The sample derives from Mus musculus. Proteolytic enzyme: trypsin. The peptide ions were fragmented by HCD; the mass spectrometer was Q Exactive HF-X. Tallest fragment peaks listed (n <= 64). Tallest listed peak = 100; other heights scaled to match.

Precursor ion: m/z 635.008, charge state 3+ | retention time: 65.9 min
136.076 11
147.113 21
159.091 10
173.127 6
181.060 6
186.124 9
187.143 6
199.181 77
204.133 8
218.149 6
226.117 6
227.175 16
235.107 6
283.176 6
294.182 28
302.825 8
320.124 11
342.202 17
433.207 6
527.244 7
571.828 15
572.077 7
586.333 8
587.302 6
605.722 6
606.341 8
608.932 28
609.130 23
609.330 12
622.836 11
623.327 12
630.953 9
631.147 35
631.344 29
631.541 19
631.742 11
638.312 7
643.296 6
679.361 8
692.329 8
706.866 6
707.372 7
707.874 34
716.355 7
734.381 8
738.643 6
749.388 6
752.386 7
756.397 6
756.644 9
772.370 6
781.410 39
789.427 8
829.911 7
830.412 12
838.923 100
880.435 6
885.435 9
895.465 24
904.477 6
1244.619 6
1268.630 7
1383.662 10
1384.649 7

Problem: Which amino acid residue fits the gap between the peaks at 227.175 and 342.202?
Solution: The residue matching the gap of 115.027 is aspartate (D), residue mass 115.027.

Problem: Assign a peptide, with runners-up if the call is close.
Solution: {"LIDFGIAHRIEAGSEFK": 0.99}

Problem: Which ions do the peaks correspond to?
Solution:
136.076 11 ?
147.113 21 y1+
159.091 10 ?
173.127 6 ?
181.060 6 ?
186.124 9 ?
187.143 6 ?
199.181 77 a2+
204.133 8 ?
218.149 6 ?
226.117 6 ?
227.175 16 b2+
235.107 6 ?
283.176 6 ?
294.182 28 y2+
302.825 8 ?
320.124 11 int DFG
342.202 17 b3+
433.207 6 int IDFG
527.244 7 ?
571.828 15 ?
572.077 7 ?
586.333 8 ?
587.302 6 y10++
605.722 6 ?
606.341 8 ?
608.932 28 ?
609.130 23 ?
609.330 12 ?
622.836 11 ?
623.327 12 ?
630.953 9 ?
631.147 35 ?
631.344 29 ?
631.541 19 ?
631.742 11 ?
638.312 7 y6+
643.296 6 ?
679.361 8 y12++
692.329 8 ?
706.866 6 ?
707.372 7 ?
707.874 34 y13++
716.355 7 ?
734.381 8 ?
738.643 6 ?
749.388 6 ?
752.386 7 ?
756.397 6 ?
756.644 9 ?
772.370 6 ?
781.410 39 y14++
789.427 8 ?
829.911 7 y15-H2O++
830.412 12 y15-NH3++
838.923 100 y15++
880.435 6 y8+
885.435 9 ?
895.465 24 y16++
904.477 6 ?
1244.619 6 ?
1268.630 7 ?
1383.662 10 ?
1384.649 7 ?

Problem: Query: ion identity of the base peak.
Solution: The peak at m/z 838.923 belongs to y15++, i.e. the last 15 residues (DFGIAHRIEAGSEFK), charge 2+.

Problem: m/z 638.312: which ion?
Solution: m/z 638.312 corresponds to y6+, i.e. the last 6 residues (AGSEFK), charge 1+.

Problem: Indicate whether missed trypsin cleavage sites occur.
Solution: The enzyme failed to cut after R9, giving a count of 1.

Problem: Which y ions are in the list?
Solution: y1, y2, y6, y8, y10, y12, y13, y14, y15 and y16.